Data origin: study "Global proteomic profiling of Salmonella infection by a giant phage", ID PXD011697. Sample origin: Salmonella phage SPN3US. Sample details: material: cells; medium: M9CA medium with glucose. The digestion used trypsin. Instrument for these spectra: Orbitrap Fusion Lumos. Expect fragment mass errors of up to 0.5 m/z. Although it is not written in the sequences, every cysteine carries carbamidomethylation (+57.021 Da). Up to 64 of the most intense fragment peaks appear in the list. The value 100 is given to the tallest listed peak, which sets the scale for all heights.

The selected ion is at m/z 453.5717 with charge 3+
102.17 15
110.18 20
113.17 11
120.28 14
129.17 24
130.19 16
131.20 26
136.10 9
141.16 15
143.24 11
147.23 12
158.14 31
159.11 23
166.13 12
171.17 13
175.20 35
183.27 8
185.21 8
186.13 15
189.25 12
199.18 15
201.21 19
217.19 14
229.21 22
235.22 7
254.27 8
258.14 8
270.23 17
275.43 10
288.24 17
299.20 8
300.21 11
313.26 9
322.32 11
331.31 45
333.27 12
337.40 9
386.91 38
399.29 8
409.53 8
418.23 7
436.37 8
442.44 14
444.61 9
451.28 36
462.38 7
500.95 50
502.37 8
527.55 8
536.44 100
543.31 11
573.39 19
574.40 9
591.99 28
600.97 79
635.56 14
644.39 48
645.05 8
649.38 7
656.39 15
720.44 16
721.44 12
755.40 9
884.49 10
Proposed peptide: ASEAVEVINDRR [high]
Calculated mass: 1357.6950 Da
Share of listed intensity explained: 51%
Bonds covered: 9 of 11
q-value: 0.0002
Protein match: Uncharacterized protein (SPN3US_0065, G5DEF8)
Taxon: Salmonella phage
Observed mass: 1357.693 Da
Peak assignments:
131.20,a2
141.16,b2-H2O
158.14,y1-NH3
175.20,y1
270.23,b3-H2O
288.24,b3
313.26,y2-H2O
331.31,y2
337.40,y5(2+)
386.91,y6(2+)
451.28,y7(2+)
500.95,y8(2+)
527.55,y9-H2O(2+)
536.44,y9(2+)
543.31,y4-NH3
600.97,y10(2+)
644.39,y11(2+)
656.39,y5-NH3